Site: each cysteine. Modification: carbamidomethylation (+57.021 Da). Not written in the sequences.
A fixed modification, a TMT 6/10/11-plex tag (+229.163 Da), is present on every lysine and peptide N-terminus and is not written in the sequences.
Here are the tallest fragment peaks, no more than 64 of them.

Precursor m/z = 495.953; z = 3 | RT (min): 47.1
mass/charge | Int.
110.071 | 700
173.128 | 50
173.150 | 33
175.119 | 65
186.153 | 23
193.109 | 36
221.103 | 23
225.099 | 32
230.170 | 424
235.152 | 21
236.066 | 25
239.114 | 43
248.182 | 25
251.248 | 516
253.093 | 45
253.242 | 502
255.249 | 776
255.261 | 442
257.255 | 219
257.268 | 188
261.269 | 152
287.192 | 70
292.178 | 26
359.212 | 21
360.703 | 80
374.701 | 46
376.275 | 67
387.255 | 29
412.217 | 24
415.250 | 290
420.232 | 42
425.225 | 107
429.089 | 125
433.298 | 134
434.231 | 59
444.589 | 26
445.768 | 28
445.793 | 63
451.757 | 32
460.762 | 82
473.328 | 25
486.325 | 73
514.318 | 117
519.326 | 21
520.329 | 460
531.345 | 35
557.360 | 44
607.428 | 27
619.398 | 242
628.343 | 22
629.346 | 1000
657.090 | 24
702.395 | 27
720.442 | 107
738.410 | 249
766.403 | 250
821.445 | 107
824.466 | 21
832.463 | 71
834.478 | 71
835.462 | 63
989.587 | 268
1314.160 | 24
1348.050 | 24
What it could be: {"GQVDHTVSGK": "99%"}
Mods: only the fixed ones; Calculated mass: 1484.8353 Da; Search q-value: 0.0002; Species: Cyprinodon variegatus; Precursor neutral mass: 1484.837 Da
What each peak is: b4 = 629.346, Imm-H = 110.071, y3 = 520.329, whole tag = 230.170, b2 = 415.250, b5 = 766.403, a5 = 738.410, y4 = 619.398, y2 = 433.298, b3 = 514.318, b6-H2O^2 = 425.225, y5 = 720.442, a3 = 486.325, b1 = 287.192, y1 = 376.275, b6^2 = 434.231, b5-H2O^2 = 374.701, internal DH = 253.093, internal HT = 239.114, internal DH-CO = 225.099, a2 = 387.255, internal HT-H2O = 221.103

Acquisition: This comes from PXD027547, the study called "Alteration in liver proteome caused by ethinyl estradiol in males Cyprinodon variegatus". Sample: Cyprinodon variegatus. Sample conditions: run type: fraction series; material: liver; sex: male; TMT mix: 5 ethinyl estradiol 100 ng/L pools and 5 solvent control (DMSO) pools; time: 7 days exposure. The peptides result from digestion with trypsin. Measurements were performed with LTQ Orbitrap Elite as the instrument.